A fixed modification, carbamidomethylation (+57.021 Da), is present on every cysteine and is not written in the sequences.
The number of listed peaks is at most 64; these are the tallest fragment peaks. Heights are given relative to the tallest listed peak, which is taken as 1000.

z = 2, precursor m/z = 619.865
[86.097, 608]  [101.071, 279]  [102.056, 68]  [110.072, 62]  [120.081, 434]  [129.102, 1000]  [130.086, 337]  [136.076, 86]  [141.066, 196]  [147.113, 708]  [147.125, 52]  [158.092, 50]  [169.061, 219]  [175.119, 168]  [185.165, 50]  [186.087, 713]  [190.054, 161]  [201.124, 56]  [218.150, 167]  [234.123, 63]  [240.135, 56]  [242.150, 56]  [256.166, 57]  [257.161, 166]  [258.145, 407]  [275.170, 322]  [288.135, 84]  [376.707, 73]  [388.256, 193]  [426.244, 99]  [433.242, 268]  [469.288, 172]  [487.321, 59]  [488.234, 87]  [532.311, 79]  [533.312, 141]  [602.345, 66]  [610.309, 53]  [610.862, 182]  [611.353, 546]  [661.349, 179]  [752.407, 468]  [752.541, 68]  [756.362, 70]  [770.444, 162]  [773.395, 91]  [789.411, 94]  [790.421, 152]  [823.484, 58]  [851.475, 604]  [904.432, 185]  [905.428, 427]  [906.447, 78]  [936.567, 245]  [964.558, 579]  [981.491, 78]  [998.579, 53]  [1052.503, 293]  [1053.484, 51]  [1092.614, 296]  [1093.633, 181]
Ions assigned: 147.11 y1 +K, 275.17 y2 +Q, 388.26 y3 +L, 487.32 y4 +V, 770.44 y7 +PGE, 469.29 b4, 752.41 b7 +PGE, 376.71 b7++, 851.48 b8 +V, 426.24 b8++, 964.56 b9 +L, 1092.61 b10 +Q, 129.10 y1-H2O, 130.09 y1-NH3, 257.16 y2-H2O, 258.15 y2-NH3, 1093.63 y10-NH3, 101.07 a1, 823.48 a8, 936.57 a9, 610.86 prec-H2O++, 611.35 prec-NH3++, 242.15 int. LQ, 86.10 imm L/I, 102.06 imm E
Leading candidate: QRLAPGEVLQK
Probability correct: 98%
Modified residues: none | Formula: C54H95N17O16 | Calculated monoisotopic mass: 1237.7143 Da | Intensity explained: 60% | Bonds covered: 5 of 10 | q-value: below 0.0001 | Order not fixed by the main ion series: Q1-A4, P5-E7
Further peaks fit a co-eluting peptide: ANFDQEVNTAK/2 at m/z 618.80, with 186.09 b2, 218.15 y2, 433.24 y4, 532.31 y5, 661.35 y6, 789.41 y7, 904.43 y8

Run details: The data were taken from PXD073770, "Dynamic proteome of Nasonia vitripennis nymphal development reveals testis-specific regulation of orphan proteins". Taxonomy: Nasonia vitripennis. Digestion protease: trypsin. Analysis was carried out on Q Exactive HF.